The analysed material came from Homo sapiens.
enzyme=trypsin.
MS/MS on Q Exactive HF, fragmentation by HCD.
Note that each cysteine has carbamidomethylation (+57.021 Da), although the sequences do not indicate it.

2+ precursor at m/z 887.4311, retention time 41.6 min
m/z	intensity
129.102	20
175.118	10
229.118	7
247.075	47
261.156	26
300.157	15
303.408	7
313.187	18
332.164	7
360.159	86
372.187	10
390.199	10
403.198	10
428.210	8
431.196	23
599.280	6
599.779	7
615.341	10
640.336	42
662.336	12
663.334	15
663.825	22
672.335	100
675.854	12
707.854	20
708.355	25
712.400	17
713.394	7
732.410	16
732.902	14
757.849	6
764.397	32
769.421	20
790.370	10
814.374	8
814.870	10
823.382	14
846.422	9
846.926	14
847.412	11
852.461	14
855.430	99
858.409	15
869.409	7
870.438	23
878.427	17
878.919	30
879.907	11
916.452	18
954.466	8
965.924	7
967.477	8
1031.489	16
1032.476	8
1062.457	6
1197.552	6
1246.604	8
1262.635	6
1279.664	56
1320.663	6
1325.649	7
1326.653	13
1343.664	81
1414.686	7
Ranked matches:
- MDLAPSKDM(ox)GPPKENK (high, 99%)
Mods: oxidation on M9
Molecular formula: C74H124N20O26S2
Calculated monoisotopic mass: 1772.8437 Da
Intensity explained: 79%
From protein: Microtubule-associated protein 4 (MAP4, P27816)
Protein's organism: Homo sapiens
Precursor neutral mass: 1772.848 Da
Identified fragments:
129.102	20	y1-H2O
175.118	10	?
229.118	7	internal DL
247.075	47	b2
261.156	26	y2
300.157	15	internal DLA
303.408	7	?
313.187	18	internal PSK
332.164	7	a3
360.159	86	b3
372.187	10	y3-H2O
390.199	10	y3
403.198	10	a4
428.210	8	?
431.196	23	b4
599.280	6	?
599.779	7	?
615.341	10	y5
640.336	42	y12-CH4SO++
662.336	12	?
663.334	15	y12-H2O++
663.825	22	y12-NH3++
672.335	100	y12++
675.854	12	y13-CH4SO++
707.854	20	y13++
708.355	25	y13++ iso1
712.400	17	y6
713.394	7	?
732.410	16	?
732.902	14	?
757.849	6	?
764.397	32	y14++
769.421	20	y7
790.370	10	?
814.374	8	b15++
814.870	10	b15++ iso1
823.382	14	?
846.422	9	?
846.926	14	?
847.412	11	?
852.461	14	y8-CH4SO
855.430	99	precursor-CH4SO++
858.409	15	b8
869.409	7	?
870.438	23	?
878.427	17	precursor-H2O++
878.919	30	precursor-NH3++
879.907	11	?
916.452	18	y8
954.466	8	?
965.924	7	?
967.477	8	?
1031.489	16	y9
1032.476	8	?
1062.457	6	b10
1197.552	6	?
1246.604	8	y11
1262.635	6	?
1279.664	56	y12-CH4SO
1320.663	6	b13-CH4SO
1325.649	7	y12-H2O
1326.653	13	?
1343.664	81	y12
1414.686	7	?